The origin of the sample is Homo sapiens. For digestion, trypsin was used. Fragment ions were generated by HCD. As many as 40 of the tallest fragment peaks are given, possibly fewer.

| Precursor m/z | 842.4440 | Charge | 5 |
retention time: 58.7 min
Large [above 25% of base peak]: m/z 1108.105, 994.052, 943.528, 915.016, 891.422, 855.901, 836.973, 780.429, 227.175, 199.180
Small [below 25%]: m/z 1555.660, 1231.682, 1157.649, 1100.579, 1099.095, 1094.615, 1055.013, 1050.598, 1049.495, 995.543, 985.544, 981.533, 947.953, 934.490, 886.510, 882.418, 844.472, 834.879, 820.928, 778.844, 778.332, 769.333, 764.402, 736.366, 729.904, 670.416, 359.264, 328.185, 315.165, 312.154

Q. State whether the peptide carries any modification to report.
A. No, there is none to report.

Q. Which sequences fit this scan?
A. LLGSYSDLHYGFLEDALVDLTGGVITNIHLHSSPVDLVK, 99%

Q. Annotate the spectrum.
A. 359.26 [y3] | 670.42 [y6] | 844.47 [y8] | 981.53 [y9] | 1094.62 [y10] | 1231.68 [y11] | 729.90 [y13++] | 780.43 [y14++] | 836.97 [y15++] | 886.51 [y16++] | 915.02 [y17++] | 943.53 [y18++] | 994.05 [y19++] | 1050.60 [y20++] | 1108.11 [y21++] | 1157.65 [y22++] | 227.18 [b2] | 855.90 [b15++] | 891.42 [b16++] | 947.95 [b17++] | 1055.01 [b19++] | 985.54 [y19-NH3++] | 1099.10 [y21-H2O++] | 882.42 [b16-H2O++] | 199.18 [a2] | 312.15 [internal-PVD] | 315.17 [internal-TGGV] | 328.19 [internal-LVD]